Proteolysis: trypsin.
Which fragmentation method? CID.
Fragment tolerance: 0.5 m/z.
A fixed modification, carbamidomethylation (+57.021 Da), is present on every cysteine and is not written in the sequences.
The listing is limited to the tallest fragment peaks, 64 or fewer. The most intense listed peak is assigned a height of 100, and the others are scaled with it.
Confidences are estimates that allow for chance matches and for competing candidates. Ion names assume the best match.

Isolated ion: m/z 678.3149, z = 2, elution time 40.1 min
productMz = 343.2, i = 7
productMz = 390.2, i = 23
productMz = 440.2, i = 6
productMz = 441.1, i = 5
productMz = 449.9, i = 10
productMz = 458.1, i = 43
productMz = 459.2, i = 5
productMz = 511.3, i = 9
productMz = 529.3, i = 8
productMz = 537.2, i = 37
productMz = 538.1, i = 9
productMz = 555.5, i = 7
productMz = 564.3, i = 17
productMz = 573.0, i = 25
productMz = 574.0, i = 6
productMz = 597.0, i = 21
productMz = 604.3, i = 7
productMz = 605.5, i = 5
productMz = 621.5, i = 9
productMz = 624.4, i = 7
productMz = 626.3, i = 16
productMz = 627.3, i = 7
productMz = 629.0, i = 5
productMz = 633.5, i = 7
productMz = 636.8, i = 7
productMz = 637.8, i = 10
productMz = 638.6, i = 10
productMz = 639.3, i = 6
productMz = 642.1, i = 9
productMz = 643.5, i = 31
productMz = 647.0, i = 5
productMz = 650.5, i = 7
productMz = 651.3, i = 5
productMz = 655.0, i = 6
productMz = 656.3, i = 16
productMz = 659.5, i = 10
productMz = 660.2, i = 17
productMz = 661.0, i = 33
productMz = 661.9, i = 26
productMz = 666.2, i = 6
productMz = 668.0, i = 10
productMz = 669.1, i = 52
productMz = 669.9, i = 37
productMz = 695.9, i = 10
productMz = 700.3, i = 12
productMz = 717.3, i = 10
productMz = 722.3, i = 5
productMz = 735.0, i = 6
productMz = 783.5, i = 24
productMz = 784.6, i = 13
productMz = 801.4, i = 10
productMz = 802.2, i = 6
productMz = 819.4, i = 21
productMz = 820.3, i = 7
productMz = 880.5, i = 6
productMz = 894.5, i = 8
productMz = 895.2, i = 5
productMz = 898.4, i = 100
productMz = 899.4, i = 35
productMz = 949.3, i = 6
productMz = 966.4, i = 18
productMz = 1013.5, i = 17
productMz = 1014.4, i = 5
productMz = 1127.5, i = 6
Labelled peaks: [(898.4, "y7"), (669.1, "p-H2O++"), (458.1, "b4"), (537.2, "y4"), (899.4, "y7 isotope"), (390.2, "y3"), (819.4, "b7"), (966.4, "b8"), (564.3, "y9++"), (1013.5, "y8"), (656.3, "b6"), (700.3, "y5"), (449.9, "y7++"), (801.4, "y6 or b7-H2O"), (538.1, "y4 isotope"), (820.3, "b7 isotope"), (343.2, "b3"), (949.3, "b8-NH3"), (440.2, "b4-H2O"), (880.5, "y7-H2O"), (1127.5, "y9"), (639.3, "b6-NH3"), (1014.4, "y8 isotope"), (459.2, "b4 isotope")]
Match: LDNDPTYFSQR
ID confidence: confident
Modifications: none | Monoisotopic mass: 1354.6153 Da | Precursor mass error: -0.1 ppm | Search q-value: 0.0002 | Observed mass: 1354.615 Da | Order not fixed by the main ion series: L1-D2, P5-T6, S9-R11